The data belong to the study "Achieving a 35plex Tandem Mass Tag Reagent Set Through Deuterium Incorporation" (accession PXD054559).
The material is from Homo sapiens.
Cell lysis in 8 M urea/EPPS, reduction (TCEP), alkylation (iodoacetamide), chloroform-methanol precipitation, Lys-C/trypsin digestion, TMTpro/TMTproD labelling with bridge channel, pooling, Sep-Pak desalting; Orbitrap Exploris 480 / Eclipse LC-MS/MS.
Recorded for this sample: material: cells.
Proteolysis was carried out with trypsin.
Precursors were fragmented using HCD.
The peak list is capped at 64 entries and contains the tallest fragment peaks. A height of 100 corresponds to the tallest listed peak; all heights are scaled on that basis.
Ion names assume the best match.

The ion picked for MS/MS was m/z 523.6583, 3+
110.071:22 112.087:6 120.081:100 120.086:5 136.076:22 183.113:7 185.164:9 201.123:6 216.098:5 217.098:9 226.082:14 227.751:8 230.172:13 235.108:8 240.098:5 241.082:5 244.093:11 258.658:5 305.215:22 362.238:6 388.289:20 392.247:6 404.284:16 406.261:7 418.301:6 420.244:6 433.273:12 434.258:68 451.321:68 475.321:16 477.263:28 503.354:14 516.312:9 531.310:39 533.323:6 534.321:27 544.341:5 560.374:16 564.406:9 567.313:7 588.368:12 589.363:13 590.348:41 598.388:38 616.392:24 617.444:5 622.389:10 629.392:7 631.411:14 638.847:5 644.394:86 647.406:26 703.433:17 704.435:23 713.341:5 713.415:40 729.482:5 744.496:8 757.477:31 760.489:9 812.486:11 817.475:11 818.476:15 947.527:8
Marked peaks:
y1: 451.321
y2: 598.388
y3: 713.415
y4: 812.486
b1: 434.258
b2: 531.310
b3: 644.394
b4: 757.477
a1: 406.261
a4: 729.482
imm F: 120.081
whole tag: 305.215
Peptide: (+304.21)-EPILVDFK(+304.21) - 0.99
Theoretical neutral mass: 1567.9471 Da
Error: +3.8 ppm
Intensity explained: 45%
Bonds covered: 7 of 7
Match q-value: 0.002
Protein match: Protein SON (SON, P18583)
Residues: 2333-2340
Organism: Homo sapiens
Stretches of unproven order: none